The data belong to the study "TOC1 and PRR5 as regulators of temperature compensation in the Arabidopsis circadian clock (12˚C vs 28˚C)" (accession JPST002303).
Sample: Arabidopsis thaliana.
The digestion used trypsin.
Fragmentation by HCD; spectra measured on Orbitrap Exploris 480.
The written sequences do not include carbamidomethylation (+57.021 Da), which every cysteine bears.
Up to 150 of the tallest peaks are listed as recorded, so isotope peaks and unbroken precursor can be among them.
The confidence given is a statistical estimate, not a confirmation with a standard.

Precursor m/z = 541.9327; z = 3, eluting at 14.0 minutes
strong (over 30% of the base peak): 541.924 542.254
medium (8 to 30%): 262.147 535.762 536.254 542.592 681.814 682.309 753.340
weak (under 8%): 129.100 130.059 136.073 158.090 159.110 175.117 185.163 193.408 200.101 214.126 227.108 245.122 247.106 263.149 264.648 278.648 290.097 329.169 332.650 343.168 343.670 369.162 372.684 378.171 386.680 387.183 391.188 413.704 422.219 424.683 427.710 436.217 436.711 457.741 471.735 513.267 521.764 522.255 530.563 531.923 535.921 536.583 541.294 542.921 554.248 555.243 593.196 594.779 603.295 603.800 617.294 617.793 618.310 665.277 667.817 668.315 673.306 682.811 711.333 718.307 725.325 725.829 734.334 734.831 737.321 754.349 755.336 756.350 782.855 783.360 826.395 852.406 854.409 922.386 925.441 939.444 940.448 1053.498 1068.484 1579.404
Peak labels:
  175.12 y1
  262.15 y2
  391.19 y3
  554.25 y4
  753.34 y6
  852.41 y7
  939.44 y8
  1068.48 y9
  734.33 y12²⁺
  214.13 b3²⁺
  278.65 b4²⁺
  343.17 b5²⁺
  386.68 b6²⁺
  436.22 b7²⁺
  471.74 b8²⁺
  535.76 b9²⁺
  617.29 b10²⁺
  681.81 b11²⁺
  725.33 b12²⁺
  158.09 y1-NH3
  245.12 y2-NH3
  665.28 y5-NH3
  332.65 y5-H2O²⁺
  755.34 b6-NH3
  378.17 b6-NH3²⁺
  854.41 b7-NH3
  925.44 b8-NH3
  1053.50 b9-NH3
  673.31 b11-NH3²⁺
  535.92 precursor-H2O³⁺
  536.25 precursor-NH3³⁺
  541.92 precursor³⁺
  200.10 internal AQ
  387.18 internal ESVA
  136.07 Imm-Y
  263.15 y2 isotope
  343.67 b5²⁺ isotope
  536.58 precursor-NH3³⁺ isotope
  542.25 precursor³⁺ isotope
  542.59 precursor³⁺ 2nd isotope
  542.92 precursor³⁺ 3rd isotope
  617.79 b10²⁺ isotope
  725.83 b12²⁺ isotope
  734.83 y12²⁺ isotope
  754.35 y6 isotope
  940.45 y8 isotope
Best candidate: RNREESVAQYESR, 0.99
PTMs: none
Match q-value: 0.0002
Observed mass: 1622.776 Da